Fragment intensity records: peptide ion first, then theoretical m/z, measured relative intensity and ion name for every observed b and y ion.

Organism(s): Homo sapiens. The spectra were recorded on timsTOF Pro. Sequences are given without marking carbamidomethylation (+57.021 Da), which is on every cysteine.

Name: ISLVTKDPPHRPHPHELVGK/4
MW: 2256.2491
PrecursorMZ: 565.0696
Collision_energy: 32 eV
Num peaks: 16
341.698 79 y6²⁺
379.226 82 b7²⁺
390.224 95 y7²⁺
416.287 61 y4
507.280 74 y9²⁺
545.329 49 y5
653.860 100 y11²⁺
682.388 39 y6
702.386 36 y12²⁺
750.913 99 y13²⁺
757.445 50 b7
779.441 34 y7
808.426 84 y14²⁺
872.474 33 y15²⁺
922.998 57 y16²⁺
972.532 80 y17²⁺

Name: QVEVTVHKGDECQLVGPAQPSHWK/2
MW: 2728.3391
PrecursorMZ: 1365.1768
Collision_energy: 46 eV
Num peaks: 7
357.177 88 b3
654.336 21 y5
656.361 65 b6
782.394 83 y6
921.515 44 b8
1007.506 100 y9
1106.574 25 y10

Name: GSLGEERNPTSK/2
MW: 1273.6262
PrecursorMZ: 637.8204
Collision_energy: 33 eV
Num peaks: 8
432.245 94 y4
702.389 57 y6
729.353 79 b7
831.432 28 y7
843.396 85 b8
960.474 26 y8
1017.496 100 y9
1130.580 87 y10